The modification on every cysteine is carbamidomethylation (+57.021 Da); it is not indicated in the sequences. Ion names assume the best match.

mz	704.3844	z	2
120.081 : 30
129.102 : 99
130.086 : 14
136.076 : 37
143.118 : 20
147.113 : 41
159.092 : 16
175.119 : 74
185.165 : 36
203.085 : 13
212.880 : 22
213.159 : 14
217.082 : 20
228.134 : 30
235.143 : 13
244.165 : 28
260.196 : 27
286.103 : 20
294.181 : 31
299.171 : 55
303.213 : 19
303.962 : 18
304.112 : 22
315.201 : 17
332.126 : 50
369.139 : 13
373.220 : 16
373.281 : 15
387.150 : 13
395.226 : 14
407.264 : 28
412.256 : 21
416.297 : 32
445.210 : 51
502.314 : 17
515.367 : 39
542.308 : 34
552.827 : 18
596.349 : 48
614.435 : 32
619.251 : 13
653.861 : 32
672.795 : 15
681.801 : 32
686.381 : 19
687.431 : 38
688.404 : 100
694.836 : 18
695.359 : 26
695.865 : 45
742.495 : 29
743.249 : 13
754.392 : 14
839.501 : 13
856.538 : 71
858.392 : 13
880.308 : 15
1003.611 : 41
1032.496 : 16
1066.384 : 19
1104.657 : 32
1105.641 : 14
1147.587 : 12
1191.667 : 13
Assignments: 175.119 = y1 +R; 303.213 = y2 +K; 416.297 = y3 +L; 515.367 = y4 +V; 614.435 = y5 +V; 742.495 = y6 +Q; 856.538 = y7 +N; 1003.611 = y8 +F; 502.314 = y8^2; 1104.657 = y9 +T; 552.827 = y9^2; 1191.667 = y10 +S; 596.349 = y10^2; 653.861 = y11^2 +N(+0.98); 217.082 = b2 +TN(+0.98); 304.112 = b3 +S; 839.501 = y7-NH3; 286.103 = b3-H2O; 387.150 = b4-H2O; 695.865 = precursor-NH3^2; 120.081 = immonium F
Top candidate: TN(+0.98)STFNQVVLKR [0.99]
PTMs: deamidation on N2
Molecular formula: C61H102N18O20
Precursor error: +1.8 ppm
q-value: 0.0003
Protein match: Large ribosomal subunit protein eL18 (RPL18, Q07020)
Species: Homo sapiens
Observed mass: 1406.754 Da

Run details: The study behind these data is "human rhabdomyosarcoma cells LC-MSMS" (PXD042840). Species: Homo sapiens. The sample: strain: RD cell line; EV-A71 strain H; material: cells; medium: DMEM with 2% FBS; treatment: EV-A71 infection + Pien Tze Huang; dose: 20 µg/mL Pien Tze Huang; MOI 0.01; time: 24 h. Peptides were generated by digestion with trypsin. Tandem mass spectra were obtained on Q Exactive HF by means of HCD fragmentation.